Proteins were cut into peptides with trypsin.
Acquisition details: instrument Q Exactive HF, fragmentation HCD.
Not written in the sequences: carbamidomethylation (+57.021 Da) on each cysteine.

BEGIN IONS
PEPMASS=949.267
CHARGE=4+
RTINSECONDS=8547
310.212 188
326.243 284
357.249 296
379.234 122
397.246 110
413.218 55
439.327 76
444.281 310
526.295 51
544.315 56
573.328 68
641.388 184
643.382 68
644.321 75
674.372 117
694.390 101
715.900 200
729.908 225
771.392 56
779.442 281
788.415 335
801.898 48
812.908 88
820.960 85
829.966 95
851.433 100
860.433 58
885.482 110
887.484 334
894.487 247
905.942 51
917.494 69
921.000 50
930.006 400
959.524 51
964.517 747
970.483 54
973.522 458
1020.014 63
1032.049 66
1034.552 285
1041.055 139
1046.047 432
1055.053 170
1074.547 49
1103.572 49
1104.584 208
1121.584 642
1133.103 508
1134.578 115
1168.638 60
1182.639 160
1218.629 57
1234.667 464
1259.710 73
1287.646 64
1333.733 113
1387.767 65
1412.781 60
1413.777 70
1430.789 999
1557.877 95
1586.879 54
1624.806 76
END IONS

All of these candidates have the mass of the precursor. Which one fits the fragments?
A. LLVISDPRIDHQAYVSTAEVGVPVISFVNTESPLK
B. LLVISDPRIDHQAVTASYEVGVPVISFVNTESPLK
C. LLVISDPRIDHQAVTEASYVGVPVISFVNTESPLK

Answer: C (LLVISDPRIDHQAVTEASYVGVPVISFVNTESPLK). In terms of matched b and y ions, the counts are 25 for A, 28 for B and 30 for C.

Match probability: 0.99
Fragment matches:
310.21  int. PVI
326.24  b3
357.25  y3
397.25  int. PVIS
439.33  b4
444.28  y4
544.32  int. PVISF
573.33  y5
641.39  b6
643.38  int. PVISFV
674.37  y6
694.39  b12++
715.90  y13++
729.91  b13++
771.39  y7-NH3
779.44  b14++
788.42  y7
820.96  b15-H2O++
829.97  b15++
885.48  b16-H2O++
887.48  y8
894.49  b16++
921.00  b17-H2O++
930.01  b17++
959.52  y18-H2O++
964.52  b18-H2O++
973.52  b18++
1034.55  y9
1046.05  b19-H2O++
1055.05  b19++
1103.57  y10-H2O
1104.58  b20++
1121.58  y10
1133.10  b21++
1182.64  b22++
1234.67  y11
1259.71  b11
1333.73  y12
1387.77  b12
1412.78  y13-H2O
1413.78  y13-H2O M+1
1430.79  y13
1557.88  b14
1586.88  y15